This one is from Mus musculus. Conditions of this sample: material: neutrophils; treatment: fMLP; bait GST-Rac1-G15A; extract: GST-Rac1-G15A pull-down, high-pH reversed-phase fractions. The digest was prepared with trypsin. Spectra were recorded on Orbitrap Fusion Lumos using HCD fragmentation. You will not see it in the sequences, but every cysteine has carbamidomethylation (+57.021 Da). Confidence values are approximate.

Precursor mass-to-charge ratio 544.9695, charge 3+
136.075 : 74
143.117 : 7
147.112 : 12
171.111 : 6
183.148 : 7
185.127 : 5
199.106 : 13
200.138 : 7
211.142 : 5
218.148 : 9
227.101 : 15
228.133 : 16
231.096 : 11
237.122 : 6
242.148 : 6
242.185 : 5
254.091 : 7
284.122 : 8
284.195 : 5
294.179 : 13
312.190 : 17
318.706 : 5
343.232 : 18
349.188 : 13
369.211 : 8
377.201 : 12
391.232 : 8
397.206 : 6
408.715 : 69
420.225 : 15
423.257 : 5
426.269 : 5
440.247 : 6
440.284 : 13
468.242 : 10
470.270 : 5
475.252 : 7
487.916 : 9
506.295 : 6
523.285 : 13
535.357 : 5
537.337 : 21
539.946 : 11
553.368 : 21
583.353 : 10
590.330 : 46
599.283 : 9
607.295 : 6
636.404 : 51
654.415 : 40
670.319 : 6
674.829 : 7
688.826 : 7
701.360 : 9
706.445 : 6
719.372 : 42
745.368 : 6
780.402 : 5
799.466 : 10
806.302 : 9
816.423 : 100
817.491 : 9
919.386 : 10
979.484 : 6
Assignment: KLTPITYPQ[+0.9840]GLAMAK
Match confidence: 99%
Alternatives: none in contention
Calculated monoisotopic mass: 1631.8957 Da
Protein: Ras-related C3 botulinum toxin substrate 1 (Rac1, P63001)
Residues whose order the peaks leave open: K1-L2, G10-L11
Assigned peaks:
136.075 : 74 = Y immonium
143.117 : 7 = int(GL-CO)
147.112 : 12 = y1+
171.111 : 6 = int(GL)
183.148 : 7 = int(PI-CO)
185.127 : 5 = int(LA)
199.106 : 13 = int(TP)
200.138 : 7 = y2-H2O+
211.142 : 5 = int(PI)
218.148 : 9 = y2+
227.101 : 15 = int(PQ[+0.9840])
228.133 : 16 = ?
231.096 : 11 = ?
237.122 : 6 = ?
242.148 : 6 = int(GLA)
242.185 : 5 = b2+
254.091 : 7 = ?
284.122 : 8 = int(PQ[+0.9840]G)
284.195 : 5 = ?
294.179 : 13 = int(LTP-H2O)
312.190 : 17 = int(LTP)
318.706 : 5 = b6-H2O++
343.232 : 18 = b3+
349.188 : 13 = y3+
369.211 : 8 = ?
377.201 : 12 = ?
391.232 : 8 = ?
397.206 : 6 = int(PQ[+0.9840]GL)
408.715 : 69 = y8++
420.225 : 15 = y4+
423.257 : 5 = b4-NH3+
426.269 : 5 = ?
440.247 : 6 = ?
440.284 : 13 = b4+
468.242 : 10 = int(PQ[+0.9840]GLA)
470.270 : 5 = ?
475.252 : 7 = int(PITY)
487.916 : 9 = ?
506.295 : 6 = ?
523.285 : 13 = ?
535.357 : 5 = b5-H2O+
537.337 : 21 = ?
539.946 : 11 = ?
553.368 : 21 = b5+
583.353 : 10 = ?
590.330 : 46 = y6+
599.283 : 9 = int(PQ[+0.9840]GLAM)
607.295 : 6 = ?
636.404 : 51 = b6-H2O+
654.415 : 40 = b6+
670.319 : 6 = ?
674.829 : 7 = ?
688.826 : 7 = ?
701.360 : 9 = ?
706.445 : 6 = ?
719.372 : 42 = y7+
745.368 : 6 = ?
780.402 : 5 = ?
799.466 : 10 = b7-H2O+
806.302 : 9 = ?
816.423 : 100 = y8+
817.491 : 9 = ?
919.386 : 10 = ?
979.484 : 6 = y9+